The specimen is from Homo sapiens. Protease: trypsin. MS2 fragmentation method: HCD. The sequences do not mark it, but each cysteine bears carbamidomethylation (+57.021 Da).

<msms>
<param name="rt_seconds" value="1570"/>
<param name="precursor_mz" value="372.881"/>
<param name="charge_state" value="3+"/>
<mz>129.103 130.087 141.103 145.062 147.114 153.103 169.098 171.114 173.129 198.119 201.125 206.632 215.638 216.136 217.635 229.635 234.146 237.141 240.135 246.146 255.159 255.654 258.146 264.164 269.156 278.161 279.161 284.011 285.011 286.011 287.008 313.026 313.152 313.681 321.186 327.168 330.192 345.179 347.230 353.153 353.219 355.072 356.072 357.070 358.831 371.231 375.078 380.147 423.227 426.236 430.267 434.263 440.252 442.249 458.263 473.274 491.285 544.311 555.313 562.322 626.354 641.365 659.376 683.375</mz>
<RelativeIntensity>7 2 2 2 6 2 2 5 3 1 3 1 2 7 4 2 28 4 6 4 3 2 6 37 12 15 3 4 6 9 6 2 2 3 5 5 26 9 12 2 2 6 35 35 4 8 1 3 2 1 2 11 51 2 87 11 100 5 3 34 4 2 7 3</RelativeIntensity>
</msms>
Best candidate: KELSPAGSISK (high)
Modifications: none; Calculated monoisotopic mass: 1115.6186 Da; Intensity explained: 74%; Organism: Homo sapiens; Observed mass: 1115.621 Da; Residues whose order the peaks leave open: K1-E2
Fragment assignments:
129.103: y1-H2O
130.087: y1-NH3
141.103: internal-PA-CO
145.062: internal-GS
147.114: y1
169.098: internal-PA
173.129: internal-LS-CO
201.125: internal-LS
216.136: y2-H2O
217.635: y4^2+
229.635: b4^2+
234.146: y2
237.141: y5-H2O^2+
240.135: b2-H2O
246.146: y5^2+
258.146: b2
269.156: b5-H2O^2+
278.161: b5^2+
313.152: internal-SPAG
313.681: b6^2+
321.186: y7-H2O^2+
330.192: y7^2+
345.179: internal-GSIS
347.230: y3
353.219: b3-H2O
371.231: b3
426.236: internal-PAGSI
430.267: a4
434.263: y4
440.252: b4-H2O
442.249: b9^2+
458.263: b4
473.274: y5-H2O
491.285: y5
544.311: y6-H2O
555.313: b5
562.322: y6
626.354: b6
641.365: y7-H2O
659.376: y7
683.375: b7